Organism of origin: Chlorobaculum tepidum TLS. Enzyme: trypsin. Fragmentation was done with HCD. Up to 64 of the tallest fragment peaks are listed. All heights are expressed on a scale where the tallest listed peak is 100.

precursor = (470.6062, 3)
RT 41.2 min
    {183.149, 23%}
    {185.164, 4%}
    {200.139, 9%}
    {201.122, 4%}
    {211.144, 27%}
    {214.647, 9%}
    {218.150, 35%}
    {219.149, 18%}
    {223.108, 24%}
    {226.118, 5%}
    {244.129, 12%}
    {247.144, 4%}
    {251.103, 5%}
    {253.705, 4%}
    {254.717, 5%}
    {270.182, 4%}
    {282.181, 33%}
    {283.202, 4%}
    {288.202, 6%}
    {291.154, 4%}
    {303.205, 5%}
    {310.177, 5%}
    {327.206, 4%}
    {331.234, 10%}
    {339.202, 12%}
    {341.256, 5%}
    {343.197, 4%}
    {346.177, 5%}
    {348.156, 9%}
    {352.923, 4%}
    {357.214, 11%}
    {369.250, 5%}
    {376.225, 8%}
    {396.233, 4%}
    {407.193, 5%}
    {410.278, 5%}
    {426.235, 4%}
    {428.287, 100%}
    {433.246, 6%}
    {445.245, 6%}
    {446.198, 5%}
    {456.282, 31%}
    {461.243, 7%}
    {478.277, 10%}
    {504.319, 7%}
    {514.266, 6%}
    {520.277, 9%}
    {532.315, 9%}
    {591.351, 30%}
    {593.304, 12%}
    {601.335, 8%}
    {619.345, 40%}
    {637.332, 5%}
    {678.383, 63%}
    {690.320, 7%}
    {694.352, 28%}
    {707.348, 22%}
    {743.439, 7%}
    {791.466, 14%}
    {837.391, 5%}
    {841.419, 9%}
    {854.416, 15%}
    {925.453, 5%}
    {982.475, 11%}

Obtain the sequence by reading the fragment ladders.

For precursor m/z 470.6062 and charge 3+: neutral mass 1408.797 Da.

The y series is read from the C-terminus and starts from water plus a proton (19.018):
y2 218.150: +199.132 = tentatively A + K, order unknown
y3 331.234: +113.084 = L/I
y4 428.287: +97.053 = P
y5 591.351: +163.064 = Y
y6 678.383: +87.032 = S
y7 791.466: +113.083 = L/I
What is left from the last y ion to MH+: 618.34 = an unread stretch

b ions: N-terminus first, starting mass one proton (1.007):
b2 244.129: +243.122 = tentatively D + K, or R + S, order unknown
b3 357.214: +113.085 = L/I
b4 456.282: +99.068 = V
b5 619.345: +163.063 = Y

From these steps alone: (243.122 Da)LVYLSYPL(199.132 Da). L = Leu or Ile.

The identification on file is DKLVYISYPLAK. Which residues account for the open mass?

DK accounts for the 243.122 gap (calc. 243.122).
AK accounts for the 199.132 gap (calc. 199.132).
Peptide mass: 1408.797 Da (calculated).

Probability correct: 0.99
Interpreted peaks: 428.287 is y4, 678.383 is y6, 619.345 is b5, 218.150 is y2, 282.181 is int(PLA), 456.282 is b4, 591.351 is y5, 211.144 is int(PL), 223.108 is int(SY-CO), 183.149 is int(PL-CO), 791.466 is y7, 339.202 is b3-H2O, 244.129 is b2, 357.214 is b3, 331.234 is y3, 214.647 is y4++, 348.156 is int(SYP), 200.139 is y2-H2O, 376.225 is int(LVY), 601.335 is b5-H2O, 461.243 is int(ISYP), 504.319 is int(KLVY), 445.245 is int(YPLA), 226.118 is b2-H2O, 251.103 is int(SY), 341.256 is int(KLV), 410.278 is y4-H2O, 310.177 is b5++, 396.233 is y7++, 201.122 is y2-NH3